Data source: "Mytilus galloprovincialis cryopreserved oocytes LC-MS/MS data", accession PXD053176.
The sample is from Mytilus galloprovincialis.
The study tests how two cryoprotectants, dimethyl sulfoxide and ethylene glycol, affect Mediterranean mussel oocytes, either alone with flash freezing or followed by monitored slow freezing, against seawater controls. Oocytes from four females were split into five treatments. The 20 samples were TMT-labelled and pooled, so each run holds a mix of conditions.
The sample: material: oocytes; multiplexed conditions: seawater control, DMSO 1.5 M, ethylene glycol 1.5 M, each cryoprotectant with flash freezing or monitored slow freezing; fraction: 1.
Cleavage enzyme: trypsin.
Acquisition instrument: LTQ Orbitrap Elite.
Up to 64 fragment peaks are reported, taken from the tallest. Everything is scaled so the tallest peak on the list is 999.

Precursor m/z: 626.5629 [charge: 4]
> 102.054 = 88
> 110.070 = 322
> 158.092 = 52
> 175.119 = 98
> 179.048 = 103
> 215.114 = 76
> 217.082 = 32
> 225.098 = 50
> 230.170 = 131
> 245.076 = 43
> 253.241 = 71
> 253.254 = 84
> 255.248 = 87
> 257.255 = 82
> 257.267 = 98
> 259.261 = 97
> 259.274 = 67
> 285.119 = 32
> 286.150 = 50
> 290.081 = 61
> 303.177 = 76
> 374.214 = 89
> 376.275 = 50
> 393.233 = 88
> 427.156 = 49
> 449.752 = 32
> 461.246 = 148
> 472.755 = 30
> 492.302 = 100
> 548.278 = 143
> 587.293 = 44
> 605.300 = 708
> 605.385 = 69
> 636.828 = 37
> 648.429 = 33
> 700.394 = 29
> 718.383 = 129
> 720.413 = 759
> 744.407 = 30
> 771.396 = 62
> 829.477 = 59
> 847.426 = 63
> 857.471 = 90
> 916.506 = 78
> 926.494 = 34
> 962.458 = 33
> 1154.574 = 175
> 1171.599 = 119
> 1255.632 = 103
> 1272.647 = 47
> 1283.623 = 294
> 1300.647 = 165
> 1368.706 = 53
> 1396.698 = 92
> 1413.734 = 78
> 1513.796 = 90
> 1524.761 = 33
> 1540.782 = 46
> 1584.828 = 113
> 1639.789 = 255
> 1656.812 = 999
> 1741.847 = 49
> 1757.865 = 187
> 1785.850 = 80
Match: (+229.16)-RNAEAERDELQDEIGSSAAGR [high, 99%]
Molecular formula: C97[13C]4H168N33[15N]O40
Monoisotopic mass: 2502.2262 Da
Precursor error: -1.5 ppm
Explained intensity: 59%
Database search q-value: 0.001
Source protein: Myosin heavy chain (MGAL_10B062845, A0A8B6EPW8)
Protein positions: 1229-1249
Species: Mytilus galloprovincialis
Order taken from the database: R1-E4, A5-D8, A19-G20
Ions assigned:
- 102.054: immonium E
- 158.092: y1-17
- 175.119: y1
- 215.114: y2-17
- 217.082: int(DE-28)
- 230.170: cleaved tag
- 245.076: int(DE)
- 286.150: y3-17
- 303.177: y3
- 374.214: y4
- 461.246: y5
- 548.278: y6
- 587.293: y7-18
- 605.300: y7
- 700.394: b4
- 718.383: y8
- 771.396: b11^2
- 847.426: y9
- 962.458: y10
- 1154.574: b8-17
- 1171.599: b8
- 1272.647: a9
- 1283.623: b9-17
- 1300.647: b9
- 1396.698: b10-17
- 1413.734: b10
- 1524.761: b11-17
- 1639.789: b12-17
- 1656.812: b12
- 1757.865: a13
- 1785.850: b13